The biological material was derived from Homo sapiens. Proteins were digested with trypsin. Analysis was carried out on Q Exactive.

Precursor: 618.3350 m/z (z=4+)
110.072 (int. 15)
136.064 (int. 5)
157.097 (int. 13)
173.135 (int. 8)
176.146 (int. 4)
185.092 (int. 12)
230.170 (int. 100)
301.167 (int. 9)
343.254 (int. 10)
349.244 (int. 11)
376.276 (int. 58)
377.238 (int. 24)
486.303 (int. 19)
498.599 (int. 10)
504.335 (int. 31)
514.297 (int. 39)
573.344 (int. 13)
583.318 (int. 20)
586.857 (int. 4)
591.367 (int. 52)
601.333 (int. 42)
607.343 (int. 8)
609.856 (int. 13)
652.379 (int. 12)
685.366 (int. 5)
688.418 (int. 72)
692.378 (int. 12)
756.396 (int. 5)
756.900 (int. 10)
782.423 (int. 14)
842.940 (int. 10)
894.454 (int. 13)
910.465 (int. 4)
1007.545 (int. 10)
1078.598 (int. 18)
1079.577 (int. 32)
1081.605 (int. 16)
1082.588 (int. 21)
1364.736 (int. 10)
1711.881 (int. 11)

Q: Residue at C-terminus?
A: That is lysine (K).

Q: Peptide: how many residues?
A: Residue count: 16.

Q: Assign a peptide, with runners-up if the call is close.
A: [+229.1629]-FHSPPDK[+229.1629]DEAEAPSQK[+229.1629]
Conf.: 0.99

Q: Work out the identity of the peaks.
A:
* 376.276 = y1
* 504.335 = y2
* 591.367 = y3
* 688.418 = y4
* 377.238 = b1
* 514.297 = b2
* 601.333 = b3
* 301.167 = b3 2+
* 910.465 = b6
* 756.396 = b9 2+
* 1711.881 = b11
* 583.318 = b3-H2O
* 1364.736 = b8-H2O
* 349.244 = a1
* 486.303 = a2
* 573.344 = a3
* 157.097 = int(SP-CO)
* 185.092 = int(SP)
* 782.423 = int(PPDK[+229.1629]D)
* 110.072 = immonium H
* 230.170 = cleaved tag